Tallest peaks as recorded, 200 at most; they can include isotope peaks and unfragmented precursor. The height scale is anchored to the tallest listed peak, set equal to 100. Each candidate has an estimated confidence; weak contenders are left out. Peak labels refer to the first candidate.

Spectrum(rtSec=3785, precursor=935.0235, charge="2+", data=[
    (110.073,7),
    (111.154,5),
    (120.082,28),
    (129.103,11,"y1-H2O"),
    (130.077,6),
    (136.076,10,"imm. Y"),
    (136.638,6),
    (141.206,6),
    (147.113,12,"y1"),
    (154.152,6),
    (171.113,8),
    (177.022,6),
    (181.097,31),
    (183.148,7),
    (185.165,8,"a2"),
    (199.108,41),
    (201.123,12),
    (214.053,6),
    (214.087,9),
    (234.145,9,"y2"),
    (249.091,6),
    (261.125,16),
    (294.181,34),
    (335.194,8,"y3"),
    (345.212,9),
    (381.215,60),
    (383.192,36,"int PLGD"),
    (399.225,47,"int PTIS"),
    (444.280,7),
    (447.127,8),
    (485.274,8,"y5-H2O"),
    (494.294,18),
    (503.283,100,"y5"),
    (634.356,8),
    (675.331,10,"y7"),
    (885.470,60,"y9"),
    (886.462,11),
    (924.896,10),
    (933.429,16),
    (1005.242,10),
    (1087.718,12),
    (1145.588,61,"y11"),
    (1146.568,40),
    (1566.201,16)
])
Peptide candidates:
  IVPTISIPYPLGDPATSK [90%]
Modifications: none | Molecular formula: C87H141N19O26 | Calculated monoisotopic mass: 1868.0295 Da | Intensity explained: 45% | Bonds covered: 7 of 17 | Neutral mass: 1868.032 Da

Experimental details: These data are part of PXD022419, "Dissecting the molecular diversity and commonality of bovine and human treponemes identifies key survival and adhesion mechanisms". Recorded for this sample: organism: Treponema pedis; material: cell pellet. The digestion used trypsin. Measured on Q Exactive.